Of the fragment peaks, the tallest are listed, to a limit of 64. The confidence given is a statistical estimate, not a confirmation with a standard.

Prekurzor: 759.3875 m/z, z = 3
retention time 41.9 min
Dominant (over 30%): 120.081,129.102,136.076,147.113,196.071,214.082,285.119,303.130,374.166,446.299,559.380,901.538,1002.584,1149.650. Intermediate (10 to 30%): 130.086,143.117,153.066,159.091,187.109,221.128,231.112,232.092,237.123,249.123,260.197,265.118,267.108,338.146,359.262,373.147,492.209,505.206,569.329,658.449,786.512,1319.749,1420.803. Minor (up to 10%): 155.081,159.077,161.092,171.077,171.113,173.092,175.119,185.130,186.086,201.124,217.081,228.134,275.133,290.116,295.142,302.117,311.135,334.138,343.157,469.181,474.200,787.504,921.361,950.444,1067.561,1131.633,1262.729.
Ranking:
- [Carbamyl]-STAAMSTYTGIFTDQVLSVLK, 90%
Backbone bonds with an ion: 17 of 20
Species: Homo sapiens
Order taken from the database: S1-T2, S6-Y8
Fragment matches: b3 at 303.130; b4 at 374.166; F immonium at 120.081; y10 at 1149.650; b2-H2O at 214.082; b3-H2O at 285.119; Y immonium at 136.076; y4 at 446.299; y9 at 1002.584; y1-H2O at 129.102; y8 at 901.538; y5 at 559.380; y1 at 147.113; y2 at 260.197; y12 at 1319.749; b5 at 505.206; y6 at 658.449; internal-FT at 249.123; b2 at 232.092; y1-NH3 at 130.086; internal-TY-CO at 237.123; internal-FT-H2O at 231.112; y7 at 786.512; internal-GI-CO at 143.117; internal-FTDQ at 492.209; internal-TY at 265.118; internal-FT-CO at 221.128; y13 at 1420.803; y3 at 359.262; internal-SV at 187.109; a3 at 275.133; internal-TA at 173.092; internal-TG at 159.077; y10-H2O at 1131.633; y11 at 1262.729; internal-GI at 171.113; internal-QV at 228.134; internal-TA-H2O at 155.081; internal-TD at 217.081; internal-AMS at 290.116; internal-LS at 201.124

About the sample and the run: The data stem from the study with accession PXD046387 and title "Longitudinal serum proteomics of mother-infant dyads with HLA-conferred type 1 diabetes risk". Organism of origin: Homo sapiens. Conditions of this sample: material: serum; clinical group: HLA-conferred type 1 diabetes risk; time: time of delivery. Enzyme: trypsin. Mass spectrometer: Q Exactive HF. Fragmentation method: HCD.